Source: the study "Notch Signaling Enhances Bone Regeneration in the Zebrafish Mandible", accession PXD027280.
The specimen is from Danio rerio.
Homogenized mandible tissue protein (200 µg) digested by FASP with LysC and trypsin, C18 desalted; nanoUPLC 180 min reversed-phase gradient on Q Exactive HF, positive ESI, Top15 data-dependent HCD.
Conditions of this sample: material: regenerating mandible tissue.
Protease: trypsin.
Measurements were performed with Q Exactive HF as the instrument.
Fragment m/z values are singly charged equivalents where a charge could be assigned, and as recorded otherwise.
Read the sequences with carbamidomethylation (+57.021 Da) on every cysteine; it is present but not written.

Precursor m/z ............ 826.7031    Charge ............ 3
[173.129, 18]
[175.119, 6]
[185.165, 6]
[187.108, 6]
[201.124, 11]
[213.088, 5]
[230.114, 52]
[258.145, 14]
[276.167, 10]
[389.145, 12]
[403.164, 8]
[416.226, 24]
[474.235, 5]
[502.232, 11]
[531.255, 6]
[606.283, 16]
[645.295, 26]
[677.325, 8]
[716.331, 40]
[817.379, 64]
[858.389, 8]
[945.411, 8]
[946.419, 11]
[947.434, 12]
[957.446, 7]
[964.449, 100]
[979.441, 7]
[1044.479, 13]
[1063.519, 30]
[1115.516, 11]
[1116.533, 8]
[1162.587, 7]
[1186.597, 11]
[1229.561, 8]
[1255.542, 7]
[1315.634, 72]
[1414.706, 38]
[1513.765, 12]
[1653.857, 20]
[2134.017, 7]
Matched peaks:
y1: 175.119
a2: 187.108
y2: 276.167
b4: 403.164
y4-H2O: 474.235
b5: 502.232
y5-H2O: 531.255
y6: 606.283
y7: 677.325
y10: 979.441
y12: 1255.542
What it could be:
- DVMGVFSDAGLMFESNTAGGTDTR | 0.90
Modifications: none | Molecular formula: C103H160N28O39S2 | Precursor mass error: +1.4 ppm | Backbone bonds with an ion: 8 of 23 | Species: Danio rerio | Residues the ladder does not order: D1-G4, F6-M12, F13-E14, S15-T17, G19-D22